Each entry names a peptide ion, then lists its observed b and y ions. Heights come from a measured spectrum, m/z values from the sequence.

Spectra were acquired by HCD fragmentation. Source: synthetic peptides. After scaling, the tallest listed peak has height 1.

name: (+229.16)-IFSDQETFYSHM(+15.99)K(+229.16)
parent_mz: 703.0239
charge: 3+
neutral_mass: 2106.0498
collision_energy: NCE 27
mass: [330.689, 343.254, 374.205, 376.276, 455.736, 490.323, 523.311, 529.271, 577.355, 579.794, 644.316, 660.370, 692.382, 708.345, 747.402, 792.880, 809.374, 820.440, 866.398, 882.909, 910.465, 949.483, 1050.531, 1057.534, 1197.599, 1360.662, 1447.694]
rel_int: [1.00, 0.42, 0.80, 0.96, 0.57, 0.20, 0.89, 0.35, 0.16, 0.36, 0.08, 0.70, 0.90, 0.34, 0.83, 0.32, 0.09, 0.35, 0.11, 0.14, 0.34, 0.53, 0.50, 0.09, 0.43, 0.13, 0.16]
assignment: ["y3++", "b1+", "y4++", "y1+", "y5++", "b2+", "y2+", "y6++", "b3+", "y7++", "y8++", "y3+", "b4+", "y9++", "y4+", "b11++", "y11++", "b5+", "b12++", "y12++", "y5+", "b6+", "b7+", "y6+", "b8+", "b9+", "b10+"]

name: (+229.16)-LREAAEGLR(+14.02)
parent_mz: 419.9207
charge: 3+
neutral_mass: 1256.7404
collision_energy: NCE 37
mass: [189.135, 250.181, 302.219, 314.703, 343.254, 350.221, 359.240, 385.740, 450.261, 458.254, 478.772, 488.283, 535.314, 559.320, 630.357, 759.400, 899.515, 956.536]
rel_int: [1.00, 0.32, 0.07, 0.14, 0.25, 0.10, 0.87, 0.14, 0.29, 0.09, 0.60, 0.65, 0.19, 0.56, 0.37, 0.22, 0.05, 0.16]
assignment: ["y1+", "b2++", "y2+", "b3++", "b1+", "b4++", "y3+", "b5++", "b6++", "y8++", "b7++", "y4+", "b8++", "y5+", "y6+", "y7+", "b6+", "b7+"]

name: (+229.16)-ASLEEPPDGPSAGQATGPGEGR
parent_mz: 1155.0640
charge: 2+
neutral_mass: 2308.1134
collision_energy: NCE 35
mass: [175.119, 232.140, 301.207, 388.239, 501.323, 515.257, 572.279, 630.366, 673.326, 727.337, 744.363, 759.409, 775.863, 856.461, 872.422, 929.444, 1000.481, 1068.541, 1087.513, 1125.562, 1184.565, 1241.587, 1356.614, 1380.684, 1437.706, 1453.667, 1550.719, 1565.765, 1636.802, 1679.762, 1808.805, 1921.889]
rel_int: [0.03, 0.09, 0.14, 0.20, 0.16, 0.06, 0.08, 0.47, 0.06, 0.02, 0.05, 0.67, 0.19, 0.09, 0.02, 0.07, 0.05, 0.32, 0.03, 0.04, 0.07, 1.00, 0.08, 0.01, 0.01, 0.10, 0.46, 0.01, 0.01, 0.06, 0.03, 0.01]
assignment: ["y1+", "y2+", "b1+", "b2+", "b3+", "y5+", "y6+", "b4+", "y7+", "y16++", "y8+", "b5+", "y17++", "b6+", "y9+", "y10+", "y11+", "b8+", "y12+", "b9+", "y13+", "y14+", "y15+", "b12+", "b13+", "y16+", "y17+", "b14+", "b15+", "y18+", "y19+", "y20+"]

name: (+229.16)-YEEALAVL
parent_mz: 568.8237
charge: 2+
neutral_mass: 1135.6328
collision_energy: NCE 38
mass: [132.102, 231.170, 393.234, 522.276, 651.319, 722.356, 835.440, 906.477, 1005.545]
rel_int: [0.06, 0.14, 0.05, 0.07, 0.27, 1.00, 0.73, 0.52, 0.01]
assignment: ["y1+", "y2+", "b1+", "b2+", "b3+", "b4+", "b5+", "b6+", "b7+"]